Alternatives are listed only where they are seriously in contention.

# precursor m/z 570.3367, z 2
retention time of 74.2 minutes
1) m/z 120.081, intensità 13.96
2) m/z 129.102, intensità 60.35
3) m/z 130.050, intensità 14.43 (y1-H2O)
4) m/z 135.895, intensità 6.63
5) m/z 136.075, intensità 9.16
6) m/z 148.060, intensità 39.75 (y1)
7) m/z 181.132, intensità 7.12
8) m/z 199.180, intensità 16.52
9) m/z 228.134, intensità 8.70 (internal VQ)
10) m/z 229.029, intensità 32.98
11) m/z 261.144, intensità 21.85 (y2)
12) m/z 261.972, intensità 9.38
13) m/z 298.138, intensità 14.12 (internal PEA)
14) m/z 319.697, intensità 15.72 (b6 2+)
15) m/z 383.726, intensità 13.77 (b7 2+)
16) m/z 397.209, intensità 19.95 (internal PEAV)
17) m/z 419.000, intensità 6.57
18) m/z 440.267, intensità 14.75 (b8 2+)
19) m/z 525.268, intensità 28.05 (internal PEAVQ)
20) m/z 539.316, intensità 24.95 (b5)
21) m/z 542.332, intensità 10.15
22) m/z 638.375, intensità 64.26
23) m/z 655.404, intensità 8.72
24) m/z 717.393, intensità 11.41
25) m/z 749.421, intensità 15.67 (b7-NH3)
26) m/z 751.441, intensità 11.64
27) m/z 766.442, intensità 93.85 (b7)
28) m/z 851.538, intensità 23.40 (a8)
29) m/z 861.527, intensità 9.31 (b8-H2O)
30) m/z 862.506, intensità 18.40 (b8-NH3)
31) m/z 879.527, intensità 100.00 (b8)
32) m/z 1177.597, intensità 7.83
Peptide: KLPEAVQLIE
Certainty: 99%
Modified residues: none; Backbone bonds with an ion: 5 of 9; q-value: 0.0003; Organism: Homo sapiens; Neutral mass: 1138.659 Da

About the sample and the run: In terms of species, the sample is from Homo sapiens. Conditions of this sample: material: frontal cortex; clinical group: Alzheimer's disease. For digestion, Lys-N was used. Tandem mass spectra were obtained on Orbitrap Eclipse by means of HCD fragmentation.